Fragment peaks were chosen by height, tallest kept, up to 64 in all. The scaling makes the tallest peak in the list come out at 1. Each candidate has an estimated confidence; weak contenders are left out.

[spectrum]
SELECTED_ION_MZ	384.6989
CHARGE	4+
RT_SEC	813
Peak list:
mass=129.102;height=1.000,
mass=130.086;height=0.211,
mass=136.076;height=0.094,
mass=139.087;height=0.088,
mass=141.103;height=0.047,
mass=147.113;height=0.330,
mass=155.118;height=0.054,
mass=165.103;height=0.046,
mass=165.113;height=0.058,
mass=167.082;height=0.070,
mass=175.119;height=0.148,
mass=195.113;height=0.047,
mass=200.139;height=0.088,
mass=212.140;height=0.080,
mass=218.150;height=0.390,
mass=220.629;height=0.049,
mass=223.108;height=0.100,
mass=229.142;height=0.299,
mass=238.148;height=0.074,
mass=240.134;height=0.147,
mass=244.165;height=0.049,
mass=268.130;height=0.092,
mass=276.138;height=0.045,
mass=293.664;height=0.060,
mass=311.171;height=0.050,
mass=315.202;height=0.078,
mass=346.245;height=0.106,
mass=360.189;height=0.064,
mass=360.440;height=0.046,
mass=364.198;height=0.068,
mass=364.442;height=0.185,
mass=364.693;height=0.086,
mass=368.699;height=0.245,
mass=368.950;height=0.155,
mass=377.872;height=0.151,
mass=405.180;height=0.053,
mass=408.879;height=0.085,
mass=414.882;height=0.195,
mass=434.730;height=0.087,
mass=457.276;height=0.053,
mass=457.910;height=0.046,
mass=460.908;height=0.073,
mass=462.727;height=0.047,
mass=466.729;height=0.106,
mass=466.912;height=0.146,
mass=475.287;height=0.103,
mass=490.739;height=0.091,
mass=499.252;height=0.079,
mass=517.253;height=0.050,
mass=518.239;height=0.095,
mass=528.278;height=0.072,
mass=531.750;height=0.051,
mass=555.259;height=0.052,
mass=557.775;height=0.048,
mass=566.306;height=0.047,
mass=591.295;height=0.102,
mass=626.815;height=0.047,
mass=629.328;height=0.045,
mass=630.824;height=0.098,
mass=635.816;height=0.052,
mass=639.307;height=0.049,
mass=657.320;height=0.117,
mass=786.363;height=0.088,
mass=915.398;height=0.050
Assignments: 129.102 (y1-H2O); 130.086 (y1-NH3); 147.113 (y1); 165.113 (y3-NH3++); 200.139 (y2-H2O); 212.140 (b2-CH4SO); 218.150 (y2); 229.142 (y4-H2O++); 238.148 (y4++); 276.138 (b2); 293.664 (y5-H2O++); 346.245 (y3); 368.699 (parent-CH4SO++++); 368.950 (parent-CH4SO++++ 13C); 377.872 (y9+++); 405.180 (b3); 457.276 (y4-H2O); 466.729 (b7++); 475.287 (y4); 528.278 (internal ELRE); 566.306 (y9++); 630.824 (y10++)
What it could be:
* M(ox)KELREEEEKAK | 99%
Mass error: +0.3 ppm; Matched intensity: 54%; Bonds covered: 7 of 11; Measured neutral mass: 1534.766 Da; Order taken from the database: M1-K2, L4-E7

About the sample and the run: Organism(s): Homo sapiens. Peptides were produced with trypsin as the protease. These are HCD spectra.